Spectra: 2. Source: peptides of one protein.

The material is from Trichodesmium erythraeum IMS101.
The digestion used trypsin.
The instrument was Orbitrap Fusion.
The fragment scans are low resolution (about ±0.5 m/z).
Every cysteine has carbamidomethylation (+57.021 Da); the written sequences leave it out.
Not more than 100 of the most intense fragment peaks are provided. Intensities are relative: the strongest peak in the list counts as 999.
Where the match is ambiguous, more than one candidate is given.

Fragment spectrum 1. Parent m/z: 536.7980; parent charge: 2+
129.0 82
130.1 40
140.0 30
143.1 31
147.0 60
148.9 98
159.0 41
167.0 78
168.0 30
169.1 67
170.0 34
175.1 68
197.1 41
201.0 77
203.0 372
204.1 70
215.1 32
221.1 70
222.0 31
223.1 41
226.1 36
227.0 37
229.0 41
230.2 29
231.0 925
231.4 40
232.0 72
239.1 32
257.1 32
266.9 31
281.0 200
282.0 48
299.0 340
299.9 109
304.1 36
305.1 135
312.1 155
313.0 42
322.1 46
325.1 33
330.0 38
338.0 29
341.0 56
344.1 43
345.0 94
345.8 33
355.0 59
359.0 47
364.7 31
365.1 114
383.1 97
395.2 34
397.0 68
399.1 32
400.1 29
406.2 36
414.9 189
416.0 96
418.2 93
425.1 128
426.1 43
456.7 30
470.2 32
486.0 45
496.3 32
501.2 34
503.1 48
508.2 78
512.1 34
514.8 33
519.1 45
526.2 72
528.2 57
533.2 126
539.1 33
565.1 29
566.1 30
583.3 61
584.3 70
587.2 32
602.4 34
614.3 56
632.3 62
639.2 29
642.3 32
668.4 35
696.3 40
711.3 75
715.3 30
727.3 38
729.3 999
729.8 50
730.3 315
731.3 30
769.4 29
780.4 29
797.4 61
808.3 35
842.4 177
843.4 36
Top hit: TEIPVDITGK [99%]
What each peak is: 729.3 = y(7); 231.0 = b(2); 203.0 = a(2); 842.4 = y(8); 305.1 = y(3); 533.2 = y(5); 365.1 = y(7)(2+); 418.2 = y(4); 129.0 = y(1)-18; 711.3 = y(7)-18; 204.1 = y(2); 632.3 = y(6); 147.0 = y(1); 614.3 = y(6)-18; 344.1 = b(3); 843.4 = y(8) M+1

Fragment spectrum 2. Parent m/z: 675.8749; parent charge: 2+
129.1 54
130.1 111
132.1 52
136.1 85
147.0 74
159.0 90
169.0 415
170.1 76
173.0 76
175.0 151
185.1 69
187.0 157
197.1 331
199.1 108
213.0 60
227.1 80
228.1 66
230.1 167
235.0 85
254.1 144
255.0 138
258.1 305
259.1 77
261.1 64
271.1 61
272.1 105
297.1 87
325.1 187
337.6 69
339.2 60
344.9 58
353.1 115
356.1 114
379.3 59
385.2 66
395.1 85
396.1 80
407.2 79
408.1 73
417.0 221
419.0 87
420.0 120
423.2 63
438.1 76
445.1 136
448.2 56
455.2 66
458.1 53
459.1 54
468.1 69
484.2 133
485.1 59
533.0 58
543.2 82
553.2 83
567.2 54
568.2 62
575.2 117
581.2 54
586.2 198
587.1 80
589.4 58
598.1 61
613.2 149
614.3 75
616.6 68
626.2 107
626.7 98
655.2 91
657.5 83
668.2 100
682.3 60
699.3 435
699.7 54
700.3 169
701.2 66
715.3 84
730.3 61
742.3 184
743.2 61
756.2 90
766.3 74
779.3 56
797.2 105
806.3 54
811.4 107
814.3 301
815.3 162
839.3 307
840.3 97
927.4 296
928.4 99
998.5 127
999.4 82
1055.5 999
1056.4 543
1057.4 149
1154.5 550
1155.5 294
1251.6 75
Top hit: VPVGALDITFYR [99%]
What each peak is: 1055.5 = y(9); 1154.5 = y(10); 1056.4 = y(9) M+1; 699.3 = y(5); 169.0 = a(2); 197.1 = b(2); 814.3 = y(6); 927.4 = y(7); 1155.5 = y(10) M+1; 586.2 = y(4); 325.1 = a(4); 815.3 = y(6) M+1; 175.0 = y(1); 998.5 = y(8); 353.1 = b(4); 626.2 = y(11)(2+); 928.4 = y(7) M+1; 136.1 = Y immonium; 999.4 = y(8) M+1; 587.1 = y(4) M+1; 1251.6 = y(11); 468.1 = y(3)-17; 568.2 = y(4)-18; 682.3 = y(5)-17; 485.1 = y(3)

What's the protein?
Bifunctional protein PyrR (pyrR, Q114G0).

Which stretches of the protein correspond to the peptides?
VPVGALDITFYR (62-73), TEIPVDITGK (87-96).

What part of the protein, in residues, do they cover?
22 of 176 residues, which is 12%.